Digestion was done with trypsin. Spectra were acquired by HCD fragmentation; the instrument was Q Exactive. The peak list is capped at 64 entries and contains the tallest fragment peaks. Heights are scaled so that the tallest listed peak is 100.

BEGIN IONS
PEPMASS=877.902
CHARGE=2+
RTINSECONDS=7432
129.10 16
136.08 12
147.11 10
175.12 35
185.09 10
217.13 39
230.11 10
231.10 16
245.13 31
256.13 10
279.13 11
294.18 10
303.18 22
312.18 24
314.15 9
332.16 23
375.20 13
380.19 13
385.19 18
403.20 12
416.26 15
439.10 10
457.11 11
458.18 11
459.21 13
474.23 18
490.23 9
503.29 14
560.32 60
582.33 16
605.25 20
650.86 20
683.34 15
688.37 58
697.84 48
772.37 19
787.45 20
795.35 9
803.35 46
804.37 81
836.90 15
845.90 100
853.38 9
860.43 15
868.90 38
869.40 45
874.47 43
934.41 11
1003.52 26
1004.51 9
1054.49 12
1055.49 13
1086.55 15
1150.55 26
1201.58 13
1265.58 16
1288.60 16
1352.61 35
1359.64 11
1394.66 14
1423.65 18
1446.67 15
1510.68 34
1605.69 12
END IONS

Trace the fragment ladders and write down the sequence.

The precursor sits at m/z 877.902 with charge 2+, so the neutral mass is 1753.789 Da.

y series | from C-terminus | start H2O + H+ (19.018):
y1 175.12: +156.10 = R
y2 303.18: +128.06 = Q
y3 416.26: +113.08 = L/I
y4 503.29: +87.03 = S
y5 560.32: +57.03 = G
y6 688.37: +128.05 = Q
y7 787.45: +99.08 = V
y8 874.47: +87.02 = S
y9 1003.52: +129.05 = E
y10 1150.55: +147.03 = M(+15.99)
y11 1265.58: +115.03 = D
y12 1352.61: +87.03 = S
y13 1423.65: +71.04 = A
y14 1510.68: +87.03 = S
Remaining mass between the last y ion and MH+: 244.12 = a gap (could be F + P, or L/I + M, in either order)

b ladder, read from the N-terminal end, beginning with a proton (1.007):
b2 245.13: +244.12 = a gap (could be F + P, or L/I + M, in either order)
b3 332.16: +87.03 = S
b4 403.20: +71.04 = A
b5 490.23: +87.03 = S
b6 605.25: +115.02 = D

From these steps alone: <gap 244.12>SASDM[Oxidation]ESVQGSLQR. L = Leu or Ile.

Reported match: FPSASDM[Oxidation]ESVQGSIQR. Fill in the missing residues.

244.12 = FP (calculated 244.121)
The peptide's calculated mass is 1753.794 Da.

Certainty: confident, 99%
What each peak is: 175.12 is y1, 185.09 is PS internal, 217.13 is a2, 245.13 is b2, 256.13 is PSA internal, 303.18 is y2, 314.15 is b3-18, 332.16 is b3, 375.20 is a4, 385.19 is b4-18, 403.20 is b4, 416.26 is y3, 490.23 is b5, 503.29 is y4, 560.32 is y5, 605.25 is b6, 688.37 is y6, 772.37 is y15-64^2+, 787.45 is y7, 804.37 is y15^2+, 845.90 is prec-64^2+, 868.90 is prec-18^2+, 869.40 is prec-18^2+ 13C, 874.47 is y8, 1003.52 is y9, 1086.55 is y10-64, 1150.55 is y10, 1201.58 is y11-64, 1265.58 is y11, 1352.61 is y12, 1359.64 is y13-64, 1423.65 is y13, 1446.67 is y14-64, 1510.68 is y14